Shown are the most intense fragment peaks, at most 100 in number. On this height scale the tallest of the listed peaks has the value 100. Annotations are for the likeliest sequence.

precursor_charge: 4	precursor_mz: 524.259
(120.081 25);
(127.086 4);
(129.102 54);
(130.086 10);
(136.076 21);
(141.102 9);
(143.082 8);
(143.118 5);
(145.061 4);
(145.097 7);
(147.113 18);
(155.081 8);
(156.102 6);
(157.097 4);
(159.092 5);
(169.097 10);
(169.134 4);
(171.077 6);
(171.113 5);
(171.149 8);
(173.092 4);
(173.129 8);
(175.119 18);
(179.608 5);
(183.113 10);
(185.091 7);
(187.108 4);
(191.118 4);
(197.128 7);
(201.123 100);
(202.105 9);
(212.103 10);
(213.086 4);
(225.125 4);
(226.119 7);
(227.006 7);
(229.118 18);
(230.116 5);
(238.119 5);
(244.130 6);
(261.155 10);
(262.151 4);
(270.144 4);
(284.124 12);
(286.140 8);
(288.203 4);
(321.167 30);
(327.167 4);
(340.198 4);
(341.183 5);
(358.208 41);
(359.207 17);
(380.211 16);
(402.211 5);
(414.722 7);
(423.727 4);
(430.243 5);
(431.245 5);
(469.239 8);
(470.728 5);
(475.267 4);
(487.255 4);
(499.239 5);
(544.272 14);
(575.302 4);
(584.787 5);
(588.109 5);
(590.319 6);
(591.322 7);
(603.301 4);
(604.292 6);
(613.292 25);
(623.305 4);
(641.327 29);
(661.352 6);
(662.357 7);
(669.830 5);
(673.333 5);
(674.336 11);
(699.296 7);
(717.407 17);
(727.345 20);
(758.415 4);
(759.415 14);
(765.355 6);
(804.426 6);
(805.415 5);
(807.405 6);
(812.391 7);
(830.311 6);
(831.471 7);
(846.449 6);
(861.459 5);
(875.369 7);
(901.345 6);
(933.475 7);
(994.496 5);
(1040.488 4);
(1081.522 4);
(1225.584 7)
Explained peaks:
147.11: y1
261.16: y2
358.21: y3
179.61: y3^2
487.26: y4
244.13: y4^2
544.27: y5
641.33: y6
321.17: y6^2
229.12: b2
286.14: b3
584.79: b11^2
1225.58: b12
613.29: b12^2
669.83: b13^2
727.35: b14^2
129.10: y1-H2O
130.09: y1-NH3
340.20: y3-H2O
341.18: y3-NH3
469.24: y4-H2O
575.30: y11-H2O^2
604.29: b12-H2O^2
201.12: a2
284.12: int(PGE)
Assignment: DIGSSSKDHLQGLDPGEPNK - almost certain
PTMs: none
Monoisotopic mass: 2093.0025 Da
Share of listed intensity explained: 46%
Backbone bonds with an ion: 11 of 19
Organism: Homo sapiens
Order taken from the database: D1-I2, S4-Q11

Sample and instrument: The sample originates from Homo sapiens. Protein cleavage by trypsin. Instrument: Orbitrap Exploris 480; fragmentation: HCD.